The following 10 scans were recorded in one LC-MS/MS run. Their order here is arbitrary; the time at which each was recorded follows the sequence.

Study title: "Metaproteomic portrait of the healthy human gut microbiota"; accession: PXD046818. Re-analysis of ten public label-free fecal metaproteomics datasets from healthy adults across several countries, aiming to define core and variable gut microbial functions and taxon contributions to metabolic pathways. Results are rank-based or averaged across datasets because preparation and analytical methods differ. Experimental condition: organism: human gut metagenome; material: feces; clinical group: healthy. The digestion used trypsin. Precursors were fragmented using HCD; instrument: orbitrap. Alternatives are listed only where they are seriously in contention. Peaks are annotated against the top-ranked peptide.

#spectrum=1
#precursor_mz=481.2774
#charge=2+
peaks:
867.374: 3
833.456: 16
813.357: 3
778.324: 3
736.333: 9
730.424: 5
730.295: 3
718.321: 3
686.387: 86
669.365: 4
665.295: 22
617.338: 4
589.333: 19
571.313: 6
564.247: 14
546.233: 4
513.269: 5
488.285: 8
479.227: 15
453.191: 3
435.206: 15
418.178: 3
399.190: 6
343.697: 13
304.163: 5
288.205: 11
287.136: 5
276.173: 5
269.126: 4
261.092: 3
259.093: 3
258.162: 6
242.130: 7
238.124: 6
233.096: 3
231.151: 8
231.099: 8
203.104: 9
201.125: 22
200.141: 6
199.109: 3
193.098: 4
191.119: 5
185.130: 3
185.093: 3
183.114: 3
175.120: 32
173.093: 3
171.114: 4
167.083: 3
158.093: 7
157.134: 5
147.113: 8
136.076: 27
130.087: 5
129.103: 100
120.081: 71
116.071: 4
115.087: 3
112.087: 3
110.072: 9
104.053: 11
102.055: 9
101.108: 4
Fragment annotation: y1 175.120, y2 288.205, y4 488.285, y5 589.333, y6 686.387, y6 2+ 343.697, y7 833.456, b2 276.173, y1-NH3 158.093, y6-NH3 669.365, b2-H2O 258.162, a1 101.108, int(PT-CO) 171.114, int(TA) 173.093, int(PT) 199.109, int(PTAE) 399.190, imm E 102.055, imm R-NH3 112.087, imm F 120.081
Sequence: KFPTAEIR
Est. probability: 99%
tR = 103.1 min

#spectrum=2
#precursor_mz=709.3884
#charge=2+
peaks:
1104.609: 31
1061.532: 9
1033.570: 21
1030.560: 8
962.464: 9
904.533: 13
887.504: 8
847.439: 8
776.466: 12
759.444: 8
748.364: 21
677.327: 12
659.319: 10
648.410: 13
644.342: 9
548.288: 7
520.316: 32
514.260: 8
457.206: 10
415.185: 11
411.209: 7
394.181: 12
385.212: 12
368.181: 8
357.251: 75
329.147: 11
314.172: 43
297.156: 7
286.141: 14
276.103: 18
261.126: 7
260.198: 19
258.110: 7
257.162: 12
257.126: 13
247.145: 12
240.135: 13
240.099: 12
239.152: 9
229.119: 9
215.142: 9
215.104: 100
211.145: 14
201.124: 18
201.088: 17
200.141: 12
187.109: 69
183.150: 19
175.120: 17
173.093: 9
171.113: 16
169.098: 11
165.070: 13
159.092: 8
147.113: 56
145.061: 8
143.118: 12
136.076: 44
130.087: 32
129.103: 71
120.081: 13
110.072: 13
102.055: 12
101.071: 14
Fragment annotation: y1 147.113, y2 260.198, y3 357.251, y4 520.316, y5 648.410, y6 776.466, y7 904.533, y8 1033.570, y9 1104.609, b2 215.104, b3 314.172, b4 385.212, b9 1061.532, y1-H2O 129.103, y1-NH3 130.087, y6-NH3 759.444, y7-NH3 887.504, a2 187.109, int(VA-CO) 143.118, int(VA) 171.113, int(AE-CO) 173.093, int(PL-CO) 183.150, int(AE) 201.088, int(PL) 211.145, int(EQ-H2O) 240.099, int(QQ) 257.126, int(QK) 257.162, int(EQ) 258.110, int(YP) 261.126, int(DVA) 286.141, int(AEQ) 329.147, int(DVAE) 415.185, int(AEQQ) 457.206, int(EQQK) 514.260, int(QQKY) 548.288, imm Q 101.071, imm E 102.055, imm Y 136.076
Sequence: VDVAEQQKYPLK
Est. probability: 99%
tR = 110.8 min

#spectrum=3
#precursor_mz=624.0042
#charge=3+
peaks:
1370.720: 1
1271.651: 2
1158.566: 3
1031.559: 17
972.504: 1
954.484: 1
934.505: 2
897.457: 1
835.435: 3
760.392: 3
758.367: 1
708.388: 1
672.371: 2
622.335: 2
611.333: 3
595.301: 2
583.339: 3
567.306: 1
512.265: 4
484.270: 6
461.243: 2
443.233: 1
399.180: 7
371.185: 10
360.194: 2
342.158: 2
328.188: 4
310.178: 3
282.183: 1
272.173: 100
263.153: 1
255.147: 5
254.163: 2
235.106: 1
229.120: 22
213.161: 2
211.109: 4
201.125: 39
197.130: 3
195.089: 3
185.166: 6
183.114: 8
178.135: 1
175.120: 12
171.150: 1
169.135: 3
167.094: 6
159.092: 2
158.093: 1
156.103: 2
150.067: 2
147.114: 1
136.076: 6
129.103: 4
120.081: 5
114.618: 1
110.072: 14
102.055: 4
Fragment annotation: y1 175.120, y2 272.173, y6 672.371, y7 835.435, y8 934.505, y9 1031.559, b2 229.120, b3 328.188, y1-NH3 158.093, y2-H2O 254.163, y2-NH3 255.147, b2-H2O 211.109, b3-H2O 310.178, a1 102.055, a2 201.125, int(GH-CO) 167.094, int(PV-CO) 169.135, int(VI-CO) 185.166, int(GH) 195.089, int(PV) 197.130, int(VI) 213.161, int(FGH) 342.158, int(PVY) 360.194, int(GFGH) 399.180, int(PVYT) 461.243, imm H 110.072, imm F 120.081, imm Y 136.076
Sequence: EVVIGFGHPVYTIADPR
Est. probability: 99%
tR = 205.0 min

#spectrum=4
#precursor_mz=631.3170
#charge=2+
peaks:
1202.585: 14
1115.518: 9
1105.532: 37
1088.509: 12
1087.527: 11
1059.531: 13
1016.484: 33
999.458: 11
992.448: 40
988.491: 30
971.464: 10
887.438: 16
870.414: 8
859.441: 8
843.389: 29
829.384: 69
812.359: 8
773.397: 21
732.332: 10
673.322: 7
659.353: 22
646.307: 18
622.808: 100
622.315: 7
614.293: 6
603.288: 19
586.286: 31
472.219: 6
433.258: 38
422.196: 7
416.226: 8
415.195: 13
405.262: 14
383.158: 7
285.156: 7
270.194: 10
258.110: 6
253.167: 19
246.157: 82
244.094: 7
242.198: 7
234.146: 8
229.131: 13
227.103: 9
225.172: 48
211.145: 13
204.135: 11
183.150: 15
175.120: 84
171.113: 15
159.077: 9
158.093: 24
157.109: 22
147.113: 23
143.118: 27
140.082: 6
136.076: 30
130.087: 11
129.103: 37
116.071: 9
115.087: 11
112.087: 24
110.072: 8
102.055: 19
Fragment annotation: y1 175.120, y2 246.157, y5 603.288, y6 732.332, y7 829.384, y7 2+ 415.195, y8 992.448, y9 1105.532, b2 270.194, b3 433.258, b5 659.353, b6 773.397, b7 887.438, b8 1016.484, b9 1087.527, y1-H2O 157.109, y1-NH3 158.093, y2-NH3 229.131, y4-NH3 472.219, y7-NH3 812.359, y9-NH3 1088.509, b2-NH3 253.167, b7-NH3 870.414, b8-NH3 999.458, a2 242.198, a3 405.262, a7 859.441, a8 988.491, a9 1059.531, parent-H2O 2+ 622.315, parent-NH3 2+ 622.808, int(PE) 227.103, int(EN) 244.094, imm E 102.055, imm R-NH3 112.087, imm Y 136.076
Sequence: RLYPENNEAR
Est. probability: 99%
tR = 71.7 min

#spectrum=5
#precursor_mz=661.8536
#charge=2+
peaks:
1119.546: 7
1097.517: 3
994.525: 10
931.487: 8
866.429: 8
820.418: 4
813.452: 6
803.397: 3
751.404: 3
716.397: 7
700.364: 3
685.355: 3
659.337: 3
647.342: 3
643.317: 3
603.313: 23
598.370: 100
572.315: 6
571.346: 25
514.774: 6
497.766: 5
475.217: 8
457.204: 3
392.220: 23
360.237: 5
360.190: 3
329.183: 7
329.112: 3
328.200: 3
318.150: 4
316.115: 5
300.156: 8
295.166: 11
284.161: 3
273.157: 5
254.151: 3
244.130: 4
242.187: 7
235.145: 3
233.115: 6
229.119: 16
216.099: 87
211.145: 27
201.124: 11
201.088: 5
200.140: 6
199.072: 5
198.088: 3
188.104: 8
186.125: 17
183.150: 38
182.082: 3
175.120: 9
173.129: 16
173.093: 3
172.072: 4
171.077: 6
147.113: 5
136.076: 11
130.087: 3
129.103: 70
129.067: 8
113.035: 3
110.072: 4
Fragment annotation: y1 182.082, y2 295.166, y3 392.220, y7 751.404, y8 866.429, y9 994.525, y9 2+ 497.766, b2 216.099, b3 329.183, b6 659.337, b8 803.397, b9 931.487, b10 2+ 514.774, y6-NH3 647.342, b2-H2O 198.088, b2-NH3 199.072, a2 188.104, int(SGK) 273.157, int(SSGK) 360.190, imm Y 136.076
Sequence: TNIKDSSGKPLY
Est. probability: 99%
tR = 96.3 min

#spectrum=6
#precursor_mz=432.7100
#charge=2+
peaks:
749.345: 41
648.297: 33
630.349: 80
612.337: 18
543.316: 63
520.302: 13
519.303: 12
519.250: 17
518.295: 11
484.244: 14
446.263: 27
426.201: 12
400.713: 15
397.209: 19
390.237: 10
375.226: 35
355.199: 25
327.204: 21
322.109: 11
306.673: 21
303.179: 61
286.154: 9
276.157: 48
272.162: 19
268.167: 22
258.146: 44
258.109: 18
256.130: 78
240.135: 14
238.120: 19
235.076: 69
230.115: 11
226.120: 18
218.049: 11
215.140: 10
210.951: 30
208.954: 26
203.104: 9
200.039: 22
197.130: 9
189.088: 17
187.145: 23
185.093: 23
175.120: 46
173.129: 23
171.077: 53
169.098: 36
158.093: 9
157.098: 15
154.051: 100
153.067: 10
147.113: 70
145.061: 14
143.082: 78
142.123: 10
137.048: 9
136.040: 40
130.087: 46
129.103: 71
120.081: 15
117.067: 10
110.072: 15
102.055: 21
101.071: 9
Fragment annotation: y1 147.113, y2 276.157, y3 375.226, y4 446.263, y5 543.316, y5 2+ 272.162, y6 630.349, b2 235.076, b3 322.109, y1-H2O 129.103, y1-NH3 130.087, y2-H2O 258.146, y6-H2O 612.337, y6-H2O 2+ 306.673, b2-CH4SO 171.077, b3-CH4SO 258.109, b5-CH4SO 426.201, parent-CH4SO 2+ 400.713, int(SPA-H2O) 238.120, int(SPA) 256.130, int(PAV) 268.167, int(SPAV) 355.199, int(PAVE) 397.209, imm E 102.055
Sequence: SM[Oxidation]SPAVEK
Est. probability: 99%
tR = 52.7 min

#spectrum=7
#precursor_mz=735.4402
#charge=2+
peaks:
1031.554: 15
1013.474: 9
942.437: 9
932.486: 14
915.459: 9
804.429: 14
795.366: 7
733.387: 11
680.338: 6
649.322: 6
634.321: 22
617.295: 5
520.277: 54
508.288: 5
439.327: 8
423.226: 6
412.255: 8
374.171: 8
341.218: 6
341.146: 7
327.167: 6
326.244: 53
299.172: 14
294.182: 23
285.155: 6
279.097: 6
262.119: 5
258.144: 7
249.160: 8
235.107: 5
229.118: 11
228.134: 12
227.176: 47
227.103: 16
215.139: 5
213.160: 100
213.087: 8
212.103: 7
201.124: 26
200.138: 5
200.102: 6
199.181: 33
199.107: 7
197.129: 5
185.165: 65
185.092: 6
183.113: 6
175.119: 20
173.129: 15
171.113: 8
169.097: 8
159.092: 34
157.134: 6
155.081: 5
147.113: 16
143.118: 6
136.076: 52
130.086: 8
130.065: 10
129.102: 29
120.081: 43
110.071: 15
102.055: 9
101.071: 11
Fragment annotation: y1 147.113, y2 294.182, y3 423.226, y4 520.277, y5 634.321, y6 733.387, y7 804.429, y8 932.486, y9 1031.554, b2 213.160, b3 326.244, b4 439.327, y1-H2O 129.102, y1-NH3 130.086, y5-NH3 617.295, y8-NH3 915.459, a2 185.165, int(AV-CO) 143.118, int(AV) 171.113, int(PE-CO) 199.107, int(LL-CO) 199.181, int(QA) 200.102, int(VQ-CO) 200.138, int(NP) 212.103, int(PE) 227.103, int(LL) 227.176, int(VQ) 228.134, int(AVN) 285.155, int(VQA) 299.172, int(NPE) 341.146, int(LVQ) 341.218, int(PEF) 374.171, int(LVQA) 412.255, imm Q 101.071, imm E 102.055, imm F 120.081
Sequence: LVLLVQAVNPEFK
Est. probability: 99%
tR = 235.4 min

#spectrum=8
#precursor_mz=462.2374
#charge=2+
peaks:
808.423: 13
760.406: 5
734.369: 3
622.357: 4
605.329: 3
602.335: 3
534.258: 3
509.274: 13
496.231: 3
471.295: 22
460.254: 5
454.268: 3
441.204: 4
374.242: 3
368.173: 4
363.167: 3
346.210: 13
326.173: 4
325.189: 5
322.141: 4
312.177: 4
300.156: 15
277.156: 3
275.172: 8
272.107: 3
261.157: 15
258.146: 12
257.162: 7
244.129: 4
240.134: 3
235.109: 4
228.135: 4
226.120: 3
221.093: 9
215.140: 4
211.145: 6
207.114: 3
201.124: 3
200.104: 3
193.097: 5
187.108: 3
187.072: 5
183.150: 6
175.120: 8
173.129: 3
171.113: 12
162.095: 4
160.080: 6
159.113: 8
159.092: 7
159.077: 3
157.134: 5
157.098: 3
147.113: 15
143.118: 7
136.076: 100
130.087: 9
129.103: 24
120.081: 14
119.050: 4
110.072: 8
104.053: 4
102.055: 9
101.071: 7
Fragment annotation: y1 147.113, y2 261.157, y3 374.242, y4 471.295, y5 602.335, y7 760.406, b2 221.093, b3 322.141, y1-H2O 129.103, y1-NH3 130.087, y2-NH3 244.129, y4-NH3 454.268, a2 193.097, int(PLN) 325.189, imm M 104.053, imm Y 136.076
Sequence: YGTMPLNK
Est. probability: 99%
tR = 110.0 min

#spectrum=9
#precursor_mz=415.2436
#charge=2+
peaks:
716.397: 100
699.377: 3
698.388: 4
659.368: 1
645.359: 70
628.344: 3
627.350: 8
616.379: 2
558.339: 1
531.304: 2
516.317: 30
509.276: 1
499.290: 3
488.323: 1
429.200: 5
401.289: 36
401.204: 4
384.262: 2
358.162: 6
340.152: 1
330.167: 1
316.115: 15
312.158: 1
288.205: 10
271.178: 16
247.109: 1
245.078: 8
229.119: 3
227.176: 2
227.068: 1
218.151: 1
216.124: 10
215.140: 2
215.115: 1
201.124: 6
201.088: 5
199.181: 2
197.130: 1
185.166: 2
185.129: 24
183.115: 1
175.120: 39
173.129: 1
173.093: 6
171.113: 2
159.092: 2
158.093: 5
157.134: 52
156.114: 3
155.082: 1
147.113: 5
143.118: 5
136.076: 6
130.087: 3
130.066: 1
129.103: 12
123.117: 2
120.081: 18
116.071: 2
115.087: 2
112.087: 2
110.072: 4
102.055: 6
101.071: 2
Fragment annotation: y1 175.120, y2 288.205, y3 401.289, y4 516.317, y5 645.359, y6 716.397, b2 185.129, b4 429.200, y1-NH3 158.093, y2-NH3 271.178, y3-NH3 384.262, y4-NH3 499.290, y5-H2O 627.350, y6-H2O 698.388, y6-NH3 699.377, a2 157.134, a4 401.204, int(AE-CO) 173.093, int(IL-CO) 199.181, int(AE) 201.088, int(DI-CO) 201.124, int(ED-H2O) 227.068, int(IL) 227.176, int(DI) 229.119, int(ED) 245.078, int(AED) 316.115, int(EDI-H2O) 340.152, int(EDI) 358.162, imm E 102.055, imm R-NH3 112.087
Sequence: LAEDILR
Est. probability: 98%
tR = 143.6 min

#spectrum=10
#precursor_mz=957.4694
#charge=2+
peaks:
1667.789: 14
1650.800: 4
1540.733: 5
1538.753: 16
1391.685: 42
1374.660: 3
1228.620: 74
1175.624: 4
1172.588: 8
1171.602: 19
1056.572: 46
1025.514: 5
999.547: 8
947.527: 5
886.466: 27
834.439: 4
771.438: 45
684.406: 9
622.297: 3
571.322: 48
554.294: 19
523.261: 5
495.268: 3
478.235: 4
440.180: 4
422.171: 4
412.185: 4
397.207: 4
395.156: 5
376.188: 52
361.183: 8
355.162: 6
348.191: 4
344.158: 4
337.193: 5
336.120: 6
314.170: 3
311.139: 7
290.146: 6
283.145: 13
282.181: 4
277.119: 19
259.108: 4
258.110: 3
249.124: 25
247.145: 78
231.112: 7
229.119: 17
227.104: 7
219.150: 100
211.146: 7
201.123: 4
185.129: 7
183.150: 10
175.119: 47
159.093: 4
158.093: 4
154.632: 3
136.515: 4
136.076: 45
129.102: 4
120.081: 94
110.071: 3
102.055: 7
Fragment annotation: y1 175.119, y2 290.146, y3 361.183, y5 571.322, y6 684.406, y7 771.438, y8 886.466, y9 999.547, y10 1056.572, y11 1171.602, y12 1228.620, y13 1391.685, y14 1538.753, y15 1667.789, b2 247.145, b3 376.188, b4 523.261, y1-NH3 158.093, y3-NH3 344.158, y5-NH3 554.294, y13-NH3 1374.660, a2 219.150, a3 348.191, int(LP-CO) 183.150, int(LA) 185.129, int(SL) 201.123, int(LP) 211.146, int(VE) 229.119, int(EF-CO) 249.124, int(EF-H2O) 259.108, int(EF) 277.119, int(PLA) 282.181, int(FY-CO) 283.145, int(FY) 311.139, int(YGD) 336.120, int(PLAD) 397.207, int(EFY-H2O) 422.171, int(EFY) 440.180, imm E 102.055, imm F 120.081, imm Y 136.076
Sequence: FVEFYGDGLDSLPLADR
Est. probability: 99%
tR = 257.7 min